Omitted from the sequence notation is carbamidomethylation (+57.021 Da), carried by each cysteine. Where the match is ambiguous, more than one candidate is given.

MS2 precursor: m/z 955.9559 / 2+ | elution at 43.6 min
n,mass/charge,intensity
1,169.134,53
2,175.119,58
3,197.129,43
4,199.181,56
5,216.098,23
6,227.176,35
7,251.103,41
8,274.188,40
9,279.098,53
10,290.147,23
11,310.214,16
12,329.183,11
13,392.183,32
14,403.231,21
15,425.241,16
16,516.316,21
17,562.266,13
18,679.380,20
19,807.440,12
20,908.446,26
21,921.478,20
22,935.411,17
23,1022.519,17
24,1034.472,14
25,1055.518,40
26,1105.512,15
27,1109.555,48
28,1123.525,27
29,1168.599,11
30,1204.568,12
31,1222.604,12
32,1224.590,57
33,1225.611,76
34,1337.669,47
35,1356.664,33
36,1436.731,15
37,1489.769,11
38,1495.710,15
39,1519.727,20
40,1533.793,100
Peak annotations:
175.119	y1
279.098	b2
251.103	a2
274.188	y2
1055.518	y8
1356.664	y11
392.183	b3
908.446	y7
1519.727	y12
1168.599	y9
Leading candidate: DYLYMGLFYENLDVR
Estimated confidence: near certain, 99%
Mods: none
Chemical formula: C89H127N19O26S
Calculated mass: 1909.8920 Da
Precursor error: +2.7 ppm
Matched intensity: 29%
Bonds covered: 8 of 14
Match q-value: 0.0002
Precursor neutral mass: 1909.897 Da

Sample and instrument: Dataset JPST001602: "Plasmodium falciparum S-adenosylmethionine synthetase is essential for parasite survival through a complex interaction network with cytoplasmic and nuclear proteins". Sample conditions: organism: Plasmodium falciparum; strain: NF54; extract: streptavidin pull-down of biotinylated proteins; method: nanoLC-MS/MS Orbitrap Exploris 480 DDA positive mode. Protein digestion was performed with trypsin. Precursors were fragmented using HCD.